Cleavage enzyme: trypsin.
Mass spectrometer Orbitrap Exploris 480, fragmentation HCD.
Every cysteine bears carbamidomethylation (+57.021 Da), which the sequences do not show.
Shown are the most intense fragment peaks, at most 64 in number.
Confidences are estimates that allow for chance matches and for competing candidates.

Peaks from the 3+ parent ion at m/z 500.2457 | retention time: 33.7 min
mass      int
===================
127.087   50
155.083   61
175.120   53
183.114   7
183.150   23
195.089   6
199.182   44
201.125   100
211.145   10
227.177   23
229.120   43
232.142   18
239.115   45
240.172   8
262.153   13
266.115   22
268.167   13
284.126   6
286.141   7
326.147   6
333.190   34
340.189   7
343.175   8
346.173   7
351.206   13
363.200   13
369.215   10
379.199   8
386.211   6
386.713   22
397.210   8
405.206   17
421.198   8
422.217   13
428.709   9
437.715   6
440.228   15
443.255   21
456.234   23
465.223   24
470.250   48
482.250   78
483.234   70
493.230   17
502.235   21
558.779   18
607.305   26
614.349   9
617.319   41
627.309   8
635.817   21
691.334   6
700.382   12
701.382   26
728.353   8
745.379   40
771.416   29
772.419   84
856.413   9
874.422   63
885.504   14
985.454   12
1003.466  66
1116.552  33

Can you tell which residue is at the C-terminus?
Arginine [R].

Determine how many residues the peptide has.
Peptide length = 13 residues.

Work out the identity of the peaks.
175.120 = y(1), 232.142 = y(2), 333.190 = y(3), 470.250 = y(4), 617.319 = y(5), 745.379 = y(6), 874.422 = y(7), 437.715 = y(7)++, 1003.466 = y(8), 502.235 = y(8)++, 1116.552 = y(9), 558.779 = y(9)++, 607.305 = y(10)++, 405.206 = y(10)+++, 635.817 = y(11)++, 229.120 = b(2), 286.141 = b(3), 728.353 = y(6)-NH3, 856.413 = y(7)-H2O, 428.709 = y(7)-H2O++, 985.454 = y(8)-H2O, 493.230 = y(8)-H2O++, 627.309 = y(11)-NH3++, 691.334 = y(12)-H2O++, 201.125 = a(2), 127.087 = GP-CO internal, 155.083 = GP internal, 183.150 = PL-CO internal, 211.145 = PL internal, 239.115 = HT internal, 266.115 = EGP-H2O internal, 268.167 = GPL internal, 284.126 = EGP internal, 340.189 = PLE internal, 397.210 = EGPL internal

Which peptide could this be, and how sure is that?
VEGPLEEQFHTGR (prob. 99%)